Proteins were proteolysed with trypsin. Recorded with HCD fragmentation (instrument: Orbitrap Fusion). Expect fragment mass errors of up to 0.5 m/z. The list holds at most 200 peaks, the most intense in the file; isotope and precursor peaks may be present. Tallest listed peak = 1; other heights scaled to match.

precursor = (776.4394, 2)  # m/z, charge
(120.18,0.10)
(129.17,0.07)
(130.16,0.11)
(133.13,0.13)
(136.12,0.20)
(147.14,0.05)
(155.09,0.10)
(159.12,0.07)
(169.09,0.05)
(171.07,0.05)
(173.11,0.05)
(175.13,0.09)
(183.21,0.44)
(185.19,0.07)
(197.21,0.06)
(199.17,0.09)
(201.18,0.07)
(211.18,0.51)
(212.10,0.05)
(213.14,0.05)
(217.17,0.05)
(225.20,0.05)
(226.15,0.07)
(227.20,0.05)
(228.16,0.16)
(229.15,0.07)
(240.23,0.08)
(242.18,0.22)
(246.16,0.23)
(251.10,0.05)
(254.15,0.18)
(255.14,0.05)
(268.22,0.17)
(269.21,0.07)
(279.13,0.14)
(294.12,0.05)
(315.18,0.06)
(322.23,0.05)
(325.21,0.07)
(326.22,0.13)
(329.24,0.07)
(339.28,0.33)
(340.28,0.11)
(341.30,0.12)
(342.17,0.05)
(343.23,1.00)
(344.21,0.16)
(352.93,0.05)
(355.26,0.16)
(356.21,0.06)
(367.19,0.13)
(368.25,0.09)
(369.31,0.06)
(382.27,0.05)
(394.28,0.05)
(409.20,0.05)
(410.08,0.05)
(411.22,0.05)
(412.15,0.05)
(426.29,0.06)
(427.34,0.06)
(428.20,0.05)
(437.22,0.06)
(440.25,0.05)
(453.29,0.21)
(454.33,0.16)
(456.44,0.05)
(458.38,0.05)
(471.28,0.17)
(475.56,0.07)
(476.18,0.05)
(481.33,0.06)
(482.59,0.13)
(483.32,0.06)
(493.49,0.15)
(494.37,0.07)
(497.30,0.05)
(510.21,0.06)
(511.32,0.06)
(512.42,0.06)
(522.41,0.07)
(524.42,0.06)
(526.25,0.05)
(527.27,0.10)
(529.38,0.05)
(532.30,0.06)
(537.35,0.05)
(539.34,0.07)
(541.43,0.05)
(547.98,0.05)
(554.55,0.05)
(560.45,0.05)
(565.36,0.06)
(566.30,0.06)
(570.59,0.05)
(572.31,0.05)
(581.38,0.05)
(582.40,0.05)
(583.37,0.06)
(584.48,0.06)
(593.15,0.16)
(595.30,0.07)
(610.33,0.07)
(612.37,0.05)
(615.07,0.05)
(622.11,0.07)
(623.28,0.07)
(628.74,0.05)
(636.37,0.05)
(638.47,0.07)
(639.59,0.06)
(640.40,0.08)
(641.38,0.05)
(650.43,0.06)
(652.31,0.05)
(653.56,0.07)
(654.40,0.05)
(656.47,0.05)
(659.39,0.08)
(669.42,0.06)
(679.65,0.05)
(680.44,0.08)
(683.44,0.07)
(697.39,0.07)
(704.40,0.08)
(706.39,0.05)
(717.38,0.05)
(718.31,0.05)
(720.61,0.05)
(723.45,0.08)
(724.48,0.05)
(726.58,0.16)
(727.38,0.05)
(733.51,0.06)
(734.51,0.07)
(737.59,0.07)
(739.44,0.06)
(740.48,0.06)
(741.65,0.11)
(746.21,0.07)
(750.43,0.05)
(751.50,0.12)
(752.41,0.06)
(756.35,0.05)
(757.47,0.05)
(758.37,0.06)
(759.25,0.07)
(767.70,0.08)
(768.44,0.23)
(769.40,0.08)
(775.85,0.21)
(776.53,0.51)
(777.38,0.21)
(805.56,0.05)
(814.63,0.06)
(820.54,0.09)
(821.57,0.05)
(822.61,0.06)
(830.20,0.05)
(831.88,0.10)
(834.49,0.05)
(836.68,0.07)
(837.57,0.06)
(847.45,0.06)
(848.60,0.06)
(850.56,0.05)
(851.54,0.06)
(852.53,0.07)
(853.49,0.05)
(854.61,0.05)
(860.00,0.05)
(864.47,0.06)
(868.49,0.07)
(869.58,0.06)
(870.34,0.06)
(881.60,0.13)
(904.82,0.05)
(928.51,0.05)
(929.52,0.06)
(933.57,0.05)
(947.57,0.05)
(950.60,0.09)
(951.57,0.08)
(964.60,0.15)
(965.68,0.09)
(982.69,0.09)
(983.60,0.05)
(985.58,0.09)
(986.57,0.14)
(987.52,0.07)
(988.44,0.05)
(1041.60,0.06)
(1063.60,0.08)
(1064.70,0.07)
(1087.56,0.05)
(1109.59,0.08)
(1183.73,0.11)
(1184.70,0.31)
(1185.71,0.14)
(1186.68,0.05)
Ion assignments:
133.13  y1
225.20  b2-NH3
228.16  y2-H2O
242.18  b2
246.16  y2
326.22  y3-NH3
343.23  y3
355.26  b3
426.29  a4
453.29  y4-H2O
454.33  b4
471.28  y4
565.36  b5-H2O
566.30  b5-NH3
583.37  b5
669.42  a6
680.44  b6-NH3
697.39  b6
750.43  b7-H2O
751.50  b7-NH3
752.41  b7-NH3 iso1
767.70  p-H2O 2+
768.44  b7
769.40  b7 iso1
864.47  b8-NH3
881.60  b8
964.60  b9-H2O
965.68  b9-H2O iso1
982.69  b9
983.60  b9 iso1
1063.60  b10-H2O
Candidate: LQLVENALTVQPLN [0.99]
Calculated mass: 1550.8668 Da | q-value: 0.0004 | Precursor neutral mass: 1550.864 Da | Order not fixed by the main ion series: L1-Q2